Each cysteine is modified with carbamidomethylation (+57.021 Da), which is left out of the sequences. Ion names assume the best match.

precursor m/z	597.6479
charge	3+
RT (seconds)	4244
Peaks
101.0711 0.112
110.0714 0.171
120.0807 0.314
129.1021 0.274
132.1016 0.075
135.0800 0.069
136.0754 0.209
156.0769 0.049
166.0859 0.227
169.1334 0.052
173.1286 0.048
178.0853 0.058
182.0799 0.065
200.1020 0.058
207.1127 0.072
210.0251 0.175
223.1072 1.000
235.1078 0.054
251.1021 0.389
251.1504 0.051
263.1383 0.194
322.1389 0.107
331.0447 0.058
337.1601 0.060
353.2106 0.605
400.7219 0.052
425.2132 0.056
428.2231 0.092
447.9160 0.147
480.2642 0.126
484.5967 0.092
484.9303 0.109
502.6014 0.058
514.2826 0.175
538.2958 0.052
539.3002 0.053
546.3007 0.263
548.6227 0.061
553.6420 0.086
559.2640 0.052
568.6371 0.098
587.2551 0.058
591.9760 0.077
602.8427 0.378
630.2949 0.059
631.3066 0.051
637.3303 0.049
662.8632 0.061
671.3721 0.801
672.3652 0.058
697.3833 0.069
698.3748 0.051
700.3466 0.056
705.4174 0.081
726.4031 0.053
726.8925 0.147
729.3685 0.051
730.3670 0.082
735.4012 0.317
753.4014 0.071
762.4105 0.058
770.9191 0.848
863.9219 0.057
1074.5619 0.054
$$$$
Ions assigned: {"166.0859": "y1 +F", "705.4174": "y6", "353.2106": "y6++", "546.3007": "y10++", "602.8427": "y11++ +I", "671.3721": "y12++ +H", "735.4012": "y13++ +Q", "770.9191": "y14++ +A", "514.2826": "y14+++", "568.6371": "y15+++ +Y", "251.1021": "b2 +SY", "322.1389": "b3 +A", "587.2551": "b5 +QH", "700.3466": "b6 +I", "1074.5619": "y10-NH3", "662.8632": "y12-NH3++", "726.8925": "y13-NH3++", "762.4105": "y14-NH3++", "223.1072": "a2", "559.2640": "a5", "591.9760": "parent-NH3+++", "200.1020": "internal AQ", "207.1127": "internal YA-CO", "235.1078": "internal YA", "251.1504": "internal HI", "337.1601": "internal AQH", "101.0711": "immonium Q", "110.0714": "immonium H", "120.0807": "immonium F", "136.0754": "immonium Y"}
Match: SYAQHIASIDGRRGLF (probable, 90%)
Mods: none; Chemical formula: C79H123N25O23; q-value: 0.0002; Protein: Mitochondrial carrier homolog 2 (MTCH2, Q9Y6C9); Order taken from the database: A7-D10, G11-L15

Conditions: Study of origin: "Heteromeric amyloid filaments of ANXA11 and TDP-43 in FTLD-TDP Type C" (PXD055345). The biological source of the sample is Homo sapiens. Digestion enzyme: chymotrypsin. Tandem mass spectra were obtained on Q Exactive Plus by means of HCD fragmentation.